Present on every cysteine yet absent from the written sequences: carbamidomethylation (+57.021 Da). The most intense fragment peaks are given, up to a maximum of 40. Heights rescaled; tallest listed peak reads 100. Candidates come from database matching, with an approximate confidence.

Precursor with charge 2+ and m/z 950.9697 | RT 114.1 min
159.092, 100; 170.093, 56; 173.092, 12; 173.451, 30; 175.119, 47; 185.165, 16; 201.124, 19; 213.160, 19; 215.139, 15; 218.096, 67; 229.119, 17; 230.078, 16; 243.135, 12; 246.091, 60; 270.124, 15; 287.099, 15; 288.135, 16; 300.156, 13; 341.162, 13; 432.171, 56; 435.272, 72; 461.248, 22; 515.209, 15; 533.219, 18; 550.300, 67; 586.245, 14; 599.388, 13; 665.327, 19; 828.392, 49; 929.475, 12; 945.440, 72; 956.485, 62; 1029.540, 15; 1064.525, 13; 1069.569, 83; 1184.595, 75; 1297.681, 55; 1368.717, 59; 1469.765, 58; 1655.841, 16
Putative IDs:
1. NMWTALDIKYDDFIR	high, 99%
PTMs: none | Calculated monoisotopic mass: 1899.9189 Da | Backbone bonds with an ion: 12 of 14 | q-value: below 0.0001 | Protein: Methionine--tRNA ligase (metG, D5REW4) | Location: 80-94 | Taxon: Fusobacterium nucleatum | Stretches of unproven order: N1-M2, F13-I14
Explained peaks: 159.092: imm(W), 1069.569: y_8, 1184.595: y_9, 435.272: y_3, 550.300: y_4, 218.096: a_2, 956.485: y_7, 246.091: b_2, 1368.717: y_11, 1469.765: y_12, 432.171: b_3, 1297.681: y_10, 828.392: y_6, 175.119: y_1, 665.327: y_5, 201.124: int. LD-CO, 533.219: b_4, 229.119: int. LD, 288.135: int. WT, 1655.841: y_13, 270.124: int. WT-H2O, 515.209: b_4-H2O, 586.245: b_5-H2O, 300.156: int. ALD, 173.092: int. TA

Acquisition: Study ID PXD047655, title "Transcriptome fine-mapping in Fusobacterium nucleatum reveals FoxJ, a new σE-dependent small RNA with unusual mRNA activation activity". The specimen is from Fusobacterium nucleatum subsp. nucleatum ATCC 23726. Conditions of this sample: strain: ATCC 23726; material: cells; genome: NZ_CP028109.1. Protein cleavage by trypsin. The peptide ions were fragmented by HCD; the mass spectrometer was Orbitrap Fusion.